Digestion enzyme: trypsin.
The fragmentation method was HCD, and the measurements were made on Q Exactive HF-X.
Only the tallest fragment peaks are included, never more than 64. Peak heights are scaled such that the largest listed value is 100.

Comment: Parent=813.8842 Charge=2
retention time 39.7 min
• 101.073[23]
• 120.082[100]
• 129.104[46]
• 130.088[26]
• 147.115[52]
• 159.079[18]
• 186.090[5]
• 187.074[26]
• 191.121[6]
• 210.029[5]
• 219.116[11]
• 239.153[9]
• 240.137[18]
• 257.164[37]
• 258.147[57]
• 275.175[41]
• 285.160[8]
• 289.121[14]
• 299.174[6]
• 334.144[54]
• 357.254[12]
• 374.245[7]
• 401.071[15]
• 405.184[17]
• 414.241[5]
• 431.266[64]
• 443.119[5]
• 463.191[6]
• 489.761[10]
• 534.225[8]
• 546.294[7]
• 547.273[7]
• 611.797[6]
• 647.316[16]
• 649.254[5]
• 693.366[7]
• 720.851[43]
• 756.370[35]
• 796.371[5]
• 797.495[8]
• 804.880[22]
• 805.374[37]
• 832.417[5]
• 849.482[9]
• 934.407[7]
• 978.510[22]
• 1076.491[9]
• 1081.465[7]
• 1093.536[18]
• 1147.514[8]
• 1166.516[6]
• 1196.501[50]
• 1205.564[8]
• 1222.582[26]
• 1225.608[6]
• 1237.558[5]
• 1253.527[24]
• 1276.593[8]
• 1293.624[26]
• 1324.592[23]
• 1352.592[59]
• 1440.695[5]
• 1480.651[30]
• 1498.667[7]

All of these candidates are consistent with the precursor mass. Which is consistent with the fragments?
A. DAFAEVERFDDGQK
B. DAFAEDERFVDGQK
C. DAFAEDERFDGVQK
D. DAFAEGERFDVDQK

Pick C, DAFAEDERFDGVQK. Matched b and y fragment ions: 17 for A, 24 for B, 28 for C and 18 for D.

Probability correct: 0.99
Peak assignments: immonium Q = 101.073, immonium F = 120.082, y1-H2O = 129.104, y1-NH3 = 130.088, y1 = 147.115, a2 = 159.079, b2 = 187.074, internal-AF-CO = 191.121, internal-AF = 219.116, y2-H2O = 257.164, y2-NH3 = 258.147, y2 = 275.175, internal-GVQ = 285.160, b3 = 334.144, y3 = 374.245, b4 = 405.184, y4-NH3 = 414.241, y4 = 431.266, internal-FAED = 463.191, y8++ = 489.761, b5 = 534.225, y5 = 546.294, y9++ = 547.273, y10++ = 611.797, y11++ = 647.316, b6 = 649.254, y6 = 693.366, y12++ = 720.851, y13++ = 756.370, parent-H2O++ = 804.880, parent-NH3++ = 805.374, b8 = 934.407, y8 = 978.510, b9 = 1081.465, y9 = 1093.536, b10 = 1196.501, y10-NH3 = 1205.564, y10 = 1222.582, b11 = 1253.527, y11-NH3 = 1276.593, y11 = 1293.624, a12 = 1324.592, b12 = 1352.592, y12 = 1440.695, b13 = 1480.651